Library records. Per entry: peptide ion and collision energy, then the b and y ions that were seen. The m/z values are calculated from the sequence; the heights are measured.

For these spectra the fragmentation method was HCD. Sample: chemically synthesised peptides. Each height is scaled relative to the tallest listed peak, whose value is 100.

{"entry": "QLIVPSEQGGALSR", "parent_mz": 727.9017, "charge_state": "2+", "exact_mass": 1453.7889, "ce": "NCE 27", "masses": [1001.501,355.234,501.254,1100.569,242.150,454.302,1213.654,550.788,904.448,688.374,560.315,817.416,262.151,375.235,175.119,503.294,1326.738,446.272,767.430,895.488,1193.652], "heights": [100.0,33.3,22.6,19.7,19.3,12.5,12.5,6.5,2.8,2.8,2.0,1.4,1.0,0.7,0.6,0.6,0.5,0.3,0.3,0.2,0.1], "assignment": ["y10+","b3+","y10++","y11+","b2+","b4+","y12+","y11++","y9+","y7+","y6+","y8+","y2+","y3+","y1+","y5+","y13+","y4+","b7+","b8+","b12+"]}

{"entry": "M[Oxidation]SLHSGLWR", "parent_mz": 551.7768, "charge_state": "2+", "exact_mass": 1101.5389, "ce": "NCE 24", "masses": [755.395,618.336,348.159,235.075,531.304,485.218,378.201,434.743,175.119,868.479,478.259,572.250,361.198,928.435,742.355,955.511,629.271,474.282], "heights": [100.0,74.7,42.0,33.2,33.0,31.9,31.8,25.8,18.0,16.2,13.1,12.5,11.0,10.2,8.0,7.3,4.1,3.0], "assignment": ["y6+","y5+","b3+","b2+","y4+","b4+","y6++","y7++","y1+","y7+","y8++","b5+","y2+","b8+","b7+","y8+","b6+","y3+"]}

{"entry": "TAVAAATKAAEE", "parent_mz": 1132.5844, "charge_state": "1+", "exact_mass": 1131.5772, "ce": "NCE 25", "masses": [785.452,856.489,985.531,586.320,648.320,485.272,714.414,547.272,414.235,719.357,790.394,861.431,343.198,960.500,272.160], "heights": [100.0,85.3,83.9,36.1,34.4,32.3,30.8,28.8,22.0,18.6,15.0,13.2,7.2,5.4,3.9], "assignment": ["b9+","b10+","b11+","b7+","y6+","b6+","b8+","y5+","b5+","y7+","y8+","y9+","b4+","y10+","b3+"]}